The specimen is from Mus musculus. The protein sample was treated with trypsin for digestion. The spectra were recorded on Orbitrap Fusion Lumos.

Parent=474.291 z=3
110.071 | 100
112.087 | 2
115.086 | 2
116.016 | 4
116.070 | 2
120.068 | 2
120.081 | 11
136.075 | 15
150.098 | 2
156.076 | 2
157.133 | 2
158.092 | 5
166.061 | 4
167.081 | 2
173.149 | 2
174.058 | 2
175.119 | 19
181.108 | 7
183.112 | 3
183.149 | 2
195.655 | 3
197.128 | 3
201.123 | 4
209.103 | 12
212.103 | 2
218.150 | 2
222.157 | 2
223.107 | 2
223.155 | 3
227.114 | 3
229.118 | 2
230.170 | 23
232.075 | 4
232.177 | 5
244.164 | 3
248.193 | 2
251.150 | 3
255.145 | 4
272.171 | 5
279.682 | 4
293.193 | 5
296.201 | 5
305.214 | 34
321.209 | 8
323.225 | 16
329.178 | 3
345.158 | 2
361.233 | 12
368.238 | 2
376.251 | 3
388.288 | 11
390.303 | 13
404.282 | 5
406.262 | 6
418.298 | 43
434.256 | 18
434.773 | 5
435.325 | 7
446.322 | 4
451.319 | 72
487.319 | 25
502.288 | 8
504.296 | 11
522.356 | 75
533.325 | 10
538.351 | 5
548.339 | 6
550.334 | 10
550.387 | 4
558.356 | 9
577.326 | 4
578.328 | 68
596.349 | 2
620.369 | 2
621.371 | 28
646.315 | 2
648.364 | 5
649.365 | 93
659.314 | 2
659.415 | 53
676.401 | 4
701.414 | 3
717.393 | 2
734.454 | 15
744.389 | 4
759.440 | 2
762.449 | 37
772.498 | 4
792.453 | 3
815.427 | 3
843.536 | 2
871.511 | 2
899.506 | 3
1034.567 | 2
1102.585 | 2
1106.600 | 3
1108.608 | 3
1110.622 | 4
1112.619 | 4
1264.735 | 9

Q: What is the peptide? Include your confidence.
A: [TMTpro]-LC[Carbamidomethyl]AIHAK[TMTpro]
Reliability: 0.99

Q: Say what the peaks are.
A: 451.319: y1, 522.356: y2, 659.415: y3, 772.498: y4, 843.536: y5, 502.288: y6++, 418.298: b1, 578.328: b2, 649.365: b3, 762.449: b4, 899.506: b5, 390.303: a1, 550.334: a2, 621.371: a3, 734.454: a4, 871.511: a5, 181.108: int. HA-CO, 209.103: int. HA, 223.155: int. IH-CO, 232.075: int. C[Carbamidomethyl]A, 251.150: int. IH, 345.158: int. C[Carbamidomethyl]AI, 110.071: imm. H, 305.214: cleaved tag

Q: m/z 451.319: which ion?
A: At m/z 451.319: y1, corresponding to the last residue (K), charge 1+.

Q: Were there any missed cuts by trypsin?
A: No missed cleavages.